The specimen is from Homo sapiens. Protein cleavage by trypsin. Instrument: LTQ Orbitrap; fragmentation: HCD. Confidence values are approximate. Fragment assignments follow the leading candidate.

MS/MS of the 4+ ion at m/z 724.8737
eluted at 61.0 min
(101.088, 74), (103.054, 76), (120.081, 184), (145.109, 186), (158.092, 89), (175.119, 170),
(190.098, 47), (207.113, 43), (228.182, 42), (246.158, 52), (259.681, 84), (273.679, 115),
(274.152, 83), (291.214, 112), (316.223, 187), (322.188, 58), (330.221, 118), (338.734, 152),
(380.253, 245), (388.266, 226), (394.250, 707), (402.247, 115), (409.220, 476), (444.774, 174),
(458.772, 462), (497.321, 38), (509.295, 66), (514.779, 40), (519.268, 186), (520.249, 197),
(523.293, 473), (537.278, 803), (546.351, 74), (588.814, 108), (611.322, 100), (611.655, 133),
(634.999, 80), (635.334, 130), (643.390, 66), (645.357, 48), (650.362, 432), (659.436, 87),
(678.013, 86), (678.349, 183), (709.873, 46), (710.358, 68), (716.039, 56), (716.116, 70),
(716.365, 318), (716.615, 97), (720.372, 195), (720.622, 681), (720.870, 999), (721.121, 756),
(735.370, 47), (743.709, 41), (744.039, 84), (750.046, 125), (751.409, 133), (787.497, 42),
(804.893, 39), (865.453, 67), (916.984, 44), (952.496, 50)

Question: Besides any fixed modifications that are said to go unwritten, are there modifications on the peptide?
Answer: Yes. To report: an iTRAQ 4-plex tag on the N-terminus and an iTRAQ 4-plex tag on K2.

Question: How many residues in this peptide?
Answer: The peptide has 21 residues.

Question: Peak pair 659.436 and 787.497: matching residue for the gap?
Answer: The gap equals 128.061 and corresponds to glutamine (Q), which has a residue mass of 128.059.

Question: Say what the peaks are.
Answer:
y1 +R 175.119
y2 +F 322.188
y3 +S 409.220
y4 +Q 537.278
y5 +L 650.362
y6 +T 751.409
y7 +N 865.453
b1 +[+144.1021]-E 274.152
b2 +K[+144.1021] 546.351
b2^2+ 273.679
b3 +L 659.436
b3^2+ 330.221
b4 +Q 787.497
b4^2+ 394.250
b5^2+ +E 458.772
b6^2+ +E 523.293
b7^2+ +M 588.814
b8^2+ +L 645.357
b12^3+ 611.322
b13^3+ +A 634.999
b14^3+ +E 678.013
y1-17 158.092
y4-18 519.268
y4-17 520.249
b6-17^2+ 514.779
a1 246.158
prec-18^4+ 720.372
prec-17^4+ 720.622
int K[+144.1021]LQE 643.390
imm F 120.081
cleaved tag 145.109
b12^3+ M+1 611.655
b13^3+ M+1 635.334
b14^3+ M+1 678.349
prec-17^4+ M+1 720.870
prec-17^4+ M+2 721.121

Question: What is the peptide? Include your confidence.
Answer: [+144.1021]-EK[+144.1021]LQEEMLQREEAENTLQSFR, 0.99

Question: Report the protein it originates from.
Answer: Vimentin (VIM, P08670), residues 187 to 207.

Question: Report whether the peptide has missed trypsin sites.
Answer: 2, C-terminal to K2 and R10.

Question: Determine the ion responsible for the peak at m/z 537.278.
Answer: What appears at m/z 537.278 is y4, namely the last 4 residues (QSFR), charge 1+.

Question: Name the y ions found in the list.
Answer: y1, y2, y3, y4, y5, y6 and y7.